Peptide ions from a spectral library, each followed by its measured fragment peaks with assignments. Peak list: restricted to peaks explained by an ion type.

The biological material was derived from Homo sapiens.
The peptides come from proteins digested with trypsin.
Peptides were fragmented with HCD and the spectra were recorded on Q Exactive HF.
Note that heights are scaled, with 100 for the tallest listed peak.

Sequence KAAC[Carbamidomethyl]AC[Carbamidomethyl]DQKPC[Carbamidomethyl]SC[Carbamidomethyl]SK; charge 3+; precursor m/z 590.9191
129.102 [100] [y_1-H2O]
130.086 [8] [y_1-NH3]
133.043 [8] [immonium C(cam)]
147.113 [10] [y_1]
183.113 [7] [b_2-NH3]
232.075 [12] [int AC[Carbamidomethyl]]
234.144 [9] [y_2]
369.648 [11] [y_6 2+]
431.214 [8] [b_4]
481.207 [9] [y_4]
641.244 [12] [y_5]
738.288 [80] [y_6]
777.304 [28] [b_7]
821.824 [12] [y_14 2+]
Confidence in the match: 0.99